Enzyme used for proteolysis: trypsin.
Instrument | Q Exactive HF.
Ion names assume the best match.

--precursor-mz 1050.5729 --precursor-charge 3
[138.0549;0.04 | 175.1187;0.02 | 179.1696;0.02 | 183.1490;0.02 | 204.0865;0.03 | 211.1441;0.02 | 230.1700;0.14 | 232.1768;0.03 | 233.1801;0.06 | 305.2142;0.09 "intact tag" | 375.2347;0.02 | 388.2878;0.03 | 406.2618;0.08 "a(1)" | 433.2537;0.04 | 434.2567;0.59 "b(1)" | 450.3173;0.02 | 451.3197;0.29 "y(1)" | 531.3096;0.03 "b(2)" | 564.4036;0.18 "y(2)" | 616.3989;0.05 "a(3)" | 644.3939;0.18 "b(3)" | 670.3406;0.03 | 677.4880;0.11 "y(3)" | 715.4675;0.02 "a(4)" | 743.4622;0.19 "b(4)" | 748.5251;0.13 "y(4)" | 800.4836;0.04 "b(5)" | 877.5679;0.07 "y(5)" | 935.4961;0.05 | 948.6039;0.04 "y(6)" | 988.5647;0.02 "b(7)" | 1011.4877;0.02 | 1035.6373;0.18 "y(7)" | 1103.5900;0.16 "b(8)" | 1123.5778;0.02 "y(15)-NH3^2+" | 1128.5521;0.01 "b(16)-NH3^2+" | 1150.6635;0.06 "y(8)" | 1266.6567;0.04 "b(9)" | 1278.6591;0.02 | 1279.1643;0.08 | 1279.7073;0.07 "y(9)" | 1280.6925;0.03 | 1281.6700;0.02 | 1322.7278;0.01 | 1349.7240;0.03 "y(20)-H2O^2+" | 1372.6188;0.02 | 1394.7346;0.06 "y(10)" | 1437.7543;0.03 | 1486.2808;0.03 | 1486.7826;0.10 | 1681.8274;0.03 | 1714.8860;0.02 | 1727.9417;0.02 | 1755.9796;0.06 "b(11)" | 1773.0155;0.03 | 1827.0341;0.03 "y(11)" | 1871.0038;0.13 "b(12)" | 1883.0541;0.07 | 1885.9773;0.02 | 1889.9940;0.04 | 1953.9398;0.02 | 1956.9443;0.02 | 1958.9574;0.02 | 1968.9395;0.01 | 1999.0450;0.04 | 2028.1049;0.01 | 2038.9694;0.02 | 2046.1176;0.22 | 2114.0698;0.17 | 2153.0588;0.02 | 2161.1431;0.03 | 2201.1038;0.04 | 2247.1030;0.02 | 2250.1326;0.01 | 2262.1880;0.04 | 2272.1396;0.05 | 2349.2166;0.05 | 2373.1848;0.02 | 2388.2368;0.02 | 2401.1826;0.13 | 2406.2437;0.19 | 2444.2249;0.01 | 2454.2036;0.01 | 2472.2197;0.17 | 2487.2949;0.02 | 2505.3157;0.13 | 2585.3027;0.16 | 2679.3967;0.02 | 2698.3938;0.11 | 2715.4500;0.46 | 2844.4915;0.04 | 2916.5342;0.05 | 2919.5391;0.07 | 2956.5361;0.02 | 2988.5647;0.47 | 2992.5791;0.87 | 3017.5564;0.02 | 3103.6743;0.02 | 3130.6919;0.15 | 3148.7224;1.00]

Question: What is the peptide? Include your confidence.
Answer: [TMTpro]-EPIVGSTDYGK[TMTpro]DEDSAEALLK[TMTpro], probability 99%